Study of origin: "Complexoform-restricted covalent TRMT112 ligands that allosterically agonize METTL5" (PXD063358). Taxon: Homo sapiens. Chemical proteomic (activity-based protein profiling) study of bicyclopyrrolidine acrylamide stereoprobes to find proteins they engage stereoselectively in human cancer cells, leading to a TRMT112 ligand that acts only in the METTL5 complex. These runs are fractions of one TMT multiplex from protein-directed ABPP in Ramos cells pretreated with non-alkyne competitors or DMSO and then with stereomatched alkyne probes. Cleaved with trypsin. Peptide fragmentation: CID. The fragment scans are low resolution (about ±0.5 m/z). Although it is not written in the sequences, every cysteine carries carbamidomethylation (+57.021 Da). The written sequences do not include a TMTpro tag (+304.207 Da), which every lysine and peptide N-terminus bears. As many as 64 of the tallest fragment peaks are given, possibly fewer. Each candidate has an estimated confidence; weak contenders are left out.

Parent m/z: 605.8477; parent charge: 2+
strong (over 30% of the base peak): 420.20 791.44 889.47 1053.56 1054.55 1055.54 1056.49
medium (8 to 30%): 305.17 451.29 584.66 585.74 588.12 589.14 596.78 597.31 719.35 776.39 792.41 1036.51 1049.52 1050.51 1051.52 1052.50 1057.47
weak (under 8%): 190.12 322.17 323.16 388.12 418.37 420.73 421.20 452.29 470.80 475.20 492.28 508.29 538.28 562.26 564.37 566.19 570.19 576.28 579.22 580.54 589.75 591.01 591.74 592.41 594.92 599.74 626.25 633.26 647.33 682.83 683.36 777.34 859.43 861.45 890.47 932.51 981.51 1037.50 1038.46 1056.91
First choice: DWIGIFR
Chance of being right: 0.90
Modifications: only the fixed ones | Elemental formula: C52[13C]7H88N12[15N]2O13 | Calculated mass: 1209.6831 Da | Precursor mass error: -1.8 ppm | Intensity explained: 41% | Backbone bonds with an ion: 5 of 6 | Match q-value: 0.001 | Species: Homo sapiens | Residues the ladder does not order: W2-I3
Peak identities:
791.44: y6
420.20: b1
889.47: b5
596.78: p-18^2+
792.41: y6 iso1
776.39: b4
1036.51: b6
719.35: b3
305.17: y2-17
492.28: y4
890.47: b5 iso1
322.17: y2
1037.50: b6 iso1
475.20: y4-17
861.45: a5
777.34: b4 iso1